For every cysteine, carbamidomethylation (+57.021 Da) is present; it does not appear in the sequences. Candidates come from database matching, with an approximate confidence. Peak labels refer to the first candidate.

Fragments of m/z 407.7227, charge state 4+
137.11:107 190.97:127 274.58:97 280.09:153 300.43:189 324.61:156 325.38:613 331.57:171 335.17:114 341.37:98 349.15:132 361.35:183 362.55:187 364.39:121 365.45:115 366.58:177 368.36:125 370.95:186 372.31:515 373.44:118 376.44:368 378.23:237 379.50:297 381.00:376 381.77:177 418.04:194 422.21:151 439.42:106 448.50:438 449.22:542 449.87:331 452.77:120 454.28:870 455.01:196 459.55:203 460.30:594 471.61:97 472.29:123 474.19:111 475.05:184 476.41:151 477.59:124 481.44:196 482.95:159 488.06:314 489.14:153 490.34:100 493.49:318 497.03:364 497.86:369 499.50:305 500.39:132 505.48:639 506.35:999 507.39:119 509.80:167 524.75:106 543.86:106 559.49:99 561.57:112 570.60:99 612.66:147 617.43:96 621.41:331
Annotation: y9^2+ 506.35 | y6^2+ 325.38 | y8^2+ 449.22 | y10^3+ 381.00 | y11^2+ 621.41 | b5 617.43
Top hit: LK(+8.01)HTENTFSR(+10.01)PGGR(+10.01), firm, 99%
Modifications: a heavy SILAC label on K2, a heavy SILAC label on R10 and a heavy SILAC label on R14
Elemental formula: C50[13C]18H110N14[15N]10O21
Calculated mass: 1626.8585 Da
Intensity explained: 20%
Cleavages seen: 5 of 13
Organism: Homo sapiens

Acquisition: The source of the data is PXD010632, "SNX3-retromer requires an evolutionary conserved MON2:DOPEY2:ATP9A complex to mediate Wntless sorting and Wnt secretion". Biological source: Homo sapiens. Conditions of this sample: strain: RPE-1; material: cell lysate; extract: GFP nanotrap immunoprecipitation; silac channels: GFP (light), GFP-SNX3 (medium), GFP-SNX12 (heavy). Digestion of the proteins employed trypsin. Spectra from LTQ Orbitrap Velos, fragmentation method CID. Low-resolution MS/MS; allow 0.5 m/z on fragment masses.